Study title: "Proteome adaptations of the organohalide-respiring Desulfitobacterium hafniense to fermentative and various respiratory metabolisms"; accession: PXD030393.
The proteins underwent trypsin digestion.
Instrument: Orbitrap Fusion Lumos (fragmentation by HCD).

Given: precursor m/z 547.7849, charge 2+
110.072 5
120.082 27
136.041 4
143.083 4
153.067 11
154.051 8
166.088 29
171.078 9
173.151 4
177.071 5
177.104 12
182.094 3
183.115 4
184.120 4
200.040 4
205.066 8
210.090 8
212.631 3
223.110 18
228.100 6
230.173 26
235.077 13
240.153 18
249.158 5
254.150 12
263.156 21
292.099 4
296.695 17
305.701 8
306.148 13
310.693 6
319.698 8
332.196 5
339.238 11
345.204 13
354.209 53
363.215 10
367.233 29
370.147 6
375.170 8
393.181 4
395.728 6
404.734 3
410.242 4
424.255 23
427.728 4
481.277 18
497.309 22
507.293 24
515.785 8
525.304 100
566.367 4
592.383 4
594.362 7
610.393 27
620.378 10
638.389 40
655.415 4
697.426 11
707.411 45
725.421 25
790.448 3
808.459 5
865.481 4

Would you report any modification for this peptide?
Yes, the peptide bears a TMT 6/10/11-plex tag on the N-terminus and oxidation on M6.

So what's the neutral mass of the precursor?
1093.555 Da, obtained as 2 × (m/z − 1.00728).

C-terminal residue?
Residue: phenylalanine (F).

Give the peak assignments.
166.088 (y1); 223.110 (y2); 370.147 (y3); 367.233 (b1); 424.255 (b2); 525.304 (b3); 638.389 (b4); 319.698 (b4²⁺); 725.421 (b5); 363.215 (b5²⁺); 306.148 (y3-CH4SO); 393.181 (y4-CH4SO); 507.293 (b3-H2O); 620.378 (b4-H2O); 310.693 (b4-H2O²⁺); 707.411 (b5-H2O); 354.209 (b5-H2O²⁺); 808.459 (b6-CH4SO); 427.728 (b6-H2O²⁺); 865.481 (b7-CH4SO); 339.238 (a1); 497.309 (a3); 610.393 (a4); 697.426 (a5); 515.785 (precursor-CH4SO²⁺); 177.071 (internal M[Oxidation]G-CO); 205.066 (internal M[Oxidation]G); 235.077 (internal SM[Oxidation]); 292.099 (internal SM[Oxidation]G); 110.072 (immonium H); 120.082 (immonium F); 230.173 (whole tag)

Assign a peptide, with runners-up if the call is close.
[TMT6plex]-HGTLSM[Oxidation]GF (99%)